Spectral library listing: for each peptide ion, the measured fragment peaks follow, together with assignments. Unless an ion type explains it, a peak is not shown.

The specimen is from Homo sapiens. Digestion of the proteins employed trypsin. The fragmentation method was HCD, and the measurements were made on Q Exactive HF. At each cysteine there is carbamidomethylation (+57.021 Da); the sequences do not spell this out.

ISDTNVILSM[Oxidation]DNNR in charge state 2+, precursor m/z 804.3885
[1191.585,15] y10
[1127.581,15] y10-CH4SO
[1077.536,21] y9
[1013.540,19] y9-CH4SO
[978.468,96] y8
[914.469,90] y8-CH4SO
[865.384,100] y7
[801.385,70] y7-CH4SO
[752.300,72] y6
[688.302,53] y6-CH4SO
[665.267,12] y5
[630.310,33] b6
[613.285,17] b6-NH3
[612.298,12] b6-H2O
[531.239,15] b5
[514.214,17] b5-NH3
[430.194,13] internal DTNV
[418.158,17] internal SDTN
[403.205,28] y3
[315.165,19] internal TNV
[235.075,19] internal SM[Oxidation]
[216.098,17] internal TN
[201.124,14] b2
[183.113,12] b2-H2O
[175.119,25] y1
[173.129,12] a2
ID confidence: high